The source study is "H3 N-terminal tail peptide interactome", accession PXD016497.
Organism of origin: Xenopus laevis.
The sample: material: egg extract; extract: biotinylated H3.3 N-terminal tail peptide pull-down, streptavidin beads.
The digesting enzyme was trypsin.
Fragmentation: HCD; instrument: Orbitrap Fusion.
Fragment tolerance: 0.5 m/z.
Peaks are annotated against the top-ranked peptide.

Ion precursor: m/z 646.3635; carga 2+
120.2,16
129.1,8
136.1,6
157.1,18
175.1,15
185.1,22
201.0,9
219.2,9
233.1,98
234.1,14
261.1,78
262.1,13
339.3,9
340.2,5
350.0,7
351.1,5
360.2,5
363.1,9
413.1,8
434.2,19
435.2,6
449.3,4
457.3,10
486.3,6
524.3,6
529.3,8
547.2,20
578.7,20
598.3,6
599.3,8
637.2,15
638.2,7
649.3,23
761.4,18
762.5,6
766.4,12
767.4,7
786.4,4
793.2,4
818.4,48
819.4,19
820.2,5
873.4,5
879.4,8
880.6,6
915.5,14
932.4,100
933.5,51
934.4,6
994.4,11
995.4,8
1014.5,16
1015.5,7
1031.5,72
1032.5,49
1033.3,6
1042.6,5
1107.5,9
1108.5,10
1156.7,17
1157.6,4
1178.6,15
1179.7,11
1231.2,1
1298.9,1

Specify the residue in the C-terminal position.
Residue: arginine (R).

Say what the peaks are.
imm F (120.2), y1-H2O (157.1), y1 (175.1), a2 (233.1), b2 (261.1), b3 (360.2), y3 (363.1), y4 (434.2), y4 isotope (435.2), b4-NH3 (457.3), y5-H2O (529.3), y5 (547.2), parent-H2O++ (637.2), y7 (761.4), y7 isotope (762.5), y8 (818.4), y8 isotope (819.4), y9-NH3 (915.5), y9 (932.4), y9 isotope (933.5), y10-NH3 (1014.5), y10-NH3 isotope (1015.5), y10 (1031.5), y10 isotope (1032.5), y11 (1178.6), y11 isotope (1179.7)

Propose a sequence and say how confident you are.
LFVNGLTLAGMR
Confidence in the match: almost certain

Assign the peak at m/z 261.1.
The peak at m/z 261.1 is the ion b2, which here means the first 2 residues (LF), charge 1+.

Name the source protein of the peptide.
Profilin (pfn1.L, Q3KQ82), residues 58 to 69.

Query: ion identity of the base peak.
For m/z 932.4, the assignment is y9: the last 9 residues (NGLTLAGMR), charge 1+.